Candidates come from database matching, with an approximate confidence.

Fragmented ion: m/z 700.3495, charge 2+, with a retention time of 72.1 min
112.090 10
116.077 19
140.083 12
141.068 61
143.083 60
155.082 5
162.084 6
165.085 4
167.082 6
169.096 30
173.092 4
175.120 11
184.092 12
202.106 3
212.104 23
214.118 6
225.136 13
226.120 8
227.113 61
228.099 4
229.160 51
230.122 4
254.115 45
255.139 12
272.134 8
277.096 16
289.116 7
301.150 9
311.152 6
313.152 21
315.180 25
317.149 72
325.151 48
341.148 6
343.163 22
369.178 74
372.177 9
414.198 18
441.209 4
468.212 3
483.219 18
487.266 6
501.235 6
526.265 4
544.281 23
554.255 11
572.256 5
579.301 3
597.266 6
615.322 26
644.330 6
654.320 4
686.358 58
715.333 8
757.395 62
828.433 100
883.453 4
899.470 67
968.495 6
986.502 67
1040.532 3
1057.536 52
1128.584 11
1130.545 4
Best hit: [+42.0106]-AASAASAAAAAGSGAPR (confidence 99%)
Monoisotopic mass: 1398.6852 Da; Intensity explained: 58%; Bonds covered: 11 of 16; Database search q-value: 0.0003; Protein's organism: Cricetulus griseus; Order not fixed by the main ion series: A1-S3, S13-P16
Fragment matches: AA internal at 143.08 | b2-H2O at 167.08 | AP internal at 169.10 | y1 at 175.12 | AAA internal at 214.12 | GAP internal at 226.12 | b3-H2O at 254.12 | ASAA internal at 301.15 | SGAP internal at 313.15 | b4-H2O at 325.15 | b4 at 343.16 | b5 at 414.20 | b6-H2O at 483.22 | y5 at 487.27 | b6 at 501.24 | y6-H2O at 526.27 | y6 at 544.28 | b7-H2O at 554.26 | y7 at 615.32 | y8 at 686.36 | y9 at 757.40 | y10 at 828.43 | y11 at 899.47 | y12-H2O at 968.50 | y12 at 986.50 | y13 at 1057.54 | y14 at 1128.58

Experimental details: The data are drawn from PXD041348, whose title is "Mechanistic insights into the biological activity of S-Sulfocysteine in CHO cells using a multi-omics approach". The material is from Cricetulus griseus. The sample: run type: fraction series; strain: CHO-K1 GS; material: cells; extract: tryptic peptides, high pH reversed-phase fraction; fraction: fraction 1. Digestion of the proteins employed trypsin. Measurements were performed with timsTOF Pro as the instrument.